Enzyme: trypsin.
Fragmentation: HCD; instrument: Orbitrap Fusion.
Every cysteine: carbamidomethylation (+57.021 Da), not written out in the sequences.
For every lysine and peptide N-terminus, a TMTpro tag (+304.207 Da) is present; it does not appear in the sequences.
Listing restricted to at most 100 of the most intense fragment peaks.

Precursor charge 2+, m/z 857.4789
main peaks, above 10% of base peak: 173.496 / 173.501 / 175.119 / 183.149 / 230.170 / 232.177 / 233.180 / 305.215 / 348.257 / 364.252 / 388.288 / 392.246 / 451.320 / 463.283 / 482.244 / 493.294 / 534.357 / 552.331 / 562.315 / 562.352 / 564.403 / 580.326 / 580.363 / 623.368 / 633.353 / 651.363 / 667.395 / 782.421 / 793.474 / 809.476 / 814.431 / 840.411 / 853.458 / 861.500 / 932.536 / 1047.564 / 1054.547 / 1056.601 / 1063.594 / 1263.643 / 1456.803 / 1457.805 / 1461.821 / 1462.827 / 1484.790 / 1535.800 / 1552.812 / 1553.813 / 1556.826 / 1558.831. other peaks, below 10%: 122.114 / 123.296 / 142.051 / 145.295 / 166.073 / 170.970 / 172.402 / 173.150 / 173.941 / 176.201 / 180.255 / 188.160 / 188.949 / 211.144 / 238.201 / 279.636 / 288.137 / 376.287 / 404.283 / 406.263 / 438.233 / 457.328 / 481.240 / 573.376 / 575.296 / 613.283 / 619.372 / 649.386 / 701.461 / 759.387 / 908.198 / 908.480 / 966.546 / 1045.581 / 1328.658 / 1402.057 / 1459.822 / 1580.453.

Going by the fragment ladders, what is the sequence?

Precursor m/z 857.4789 at 2+ works out to 1712.943 Da neutral mass.

Here is the y series, read from the C-terminus and starting from water plus a proton (19.018):
y1 451.320: +432.302 = K(+304.21)
y2 580.363: +129.043 = E
y3 667.395: +87.032 = S
y4 782.421: +115.026 = D
y5 853.458: +71.037 = A
y6 966.546: +113.088 = L/I
y7 1063.594: +97.048 = P
From the final y ion to the whole peptide (MH+): 650.36 = an unresolved gap

In the b series, reading runs from the N-terminus and begins at a proton (1.007):
b1 392.246: +391.239 = S with the terminal +304.21
b2 493.294: +101.048 = T
b3 580.326: +87.032 = S
b4 651.363: +71.037 = A
b6 861.500: +210.137 = possibly L/I + P (order not shown)
b7 932.536: +71.036 = A
b8 1047.564: +115.028 = D
b10 1263.643: +216.079 = possibly D + T, or E + S (order not shown)
MH+ less water exceeds the last b ion by 432.30, corresponding to K(+304.21)

The assignment is STSAPLADSEK, and calculation gives its mass as 1712.944 Da. Telling L from I takes more than these masses.

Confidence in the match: firm
Peak labels: 183.149 = internal-PL-CO, 211.144 = internal-PL, 305.215 = intact tag, 364.252 = a1, 392.246 = b1, 451.320 = y1, 493.294 = b2, 552.331 = a3, 562.315 = b3-H2O, 562.352 = y2-H2O, 580.326 = b3, 580.363 = y2, 613.283 = internal-PLADSE, 623.368 = a4, 633.353 = b4-H2O, 649.386 = y3-H2O, 651.363 = b4, 667.395 = y3, 782.421 = y4, 853.458 = y5, 861.500 = b6, 932.536 = b7, 966.546 = y6, 1045.581 = y7-H2O, 1047.564 = b8, 1063.594 = y7, 1263.643 = b10